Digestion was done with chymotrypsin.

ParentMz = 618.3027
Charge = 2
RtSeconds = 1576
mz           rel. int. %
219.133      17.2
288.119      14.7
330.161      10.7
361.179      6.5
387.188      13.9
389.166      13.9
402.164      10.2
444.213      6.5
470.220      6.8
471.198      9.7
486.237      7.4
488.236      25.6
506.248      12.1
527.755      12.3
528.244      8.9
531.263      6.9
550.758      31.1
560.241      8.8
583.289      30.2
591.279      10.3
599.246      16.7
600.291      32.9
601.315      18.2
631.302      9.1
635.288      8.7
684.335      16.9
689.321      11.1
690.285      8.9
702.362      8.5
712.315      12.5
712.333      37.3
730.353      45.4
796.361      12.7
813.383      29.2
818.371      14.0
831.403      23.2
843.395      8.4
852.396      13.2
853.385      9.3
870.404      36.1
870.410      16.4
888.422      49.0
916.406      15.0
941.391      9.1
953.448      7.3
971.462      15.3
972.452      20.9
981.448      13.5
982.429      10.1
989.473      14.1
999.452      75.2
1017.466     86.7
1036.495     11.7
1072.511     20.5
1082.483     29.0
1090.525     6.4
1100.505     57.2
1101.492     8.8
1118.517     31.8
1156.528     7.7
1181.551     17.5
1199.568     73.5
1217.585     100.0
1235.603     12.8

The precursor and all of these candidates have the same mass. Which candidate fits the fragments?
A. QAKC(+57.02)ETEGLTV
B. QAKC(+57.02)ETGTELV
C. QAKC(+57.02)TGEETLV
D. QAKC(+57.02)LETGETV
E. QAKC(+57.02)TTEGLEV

D, that is, QAKC(+57.02)LETGETV.

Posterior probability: 0.99
Identified fragments:
  219.133 y2 +TV
  506.248 y5 +TGE
  635.288 y6 +E
  1036.495 y9 +KC(+57.02)L
  488.236 b4
  601.315 b5 +L
  730.353 b6 +E
  831.403 b7 +T
  888.422 b8 +G
  1017.466 b9 +E
  1118.517 b10 +T
  330.161 y3-18
  387.188 y4-18
  1090.525 y10-17
  470.220 b4-18
  471.198 b4-17
  712.333 b6-18
  813.383 b7-18
  870.410 b8-18
  999.452 b9-18
  1100.505 b10-18
  1101.492 b10-17
  550.758 b10-18^2
  702.362 a6
  989.473 a9
  288.119 int. ETG
  389.166 int. TGET
  531.263 int. KC(+57.02)LE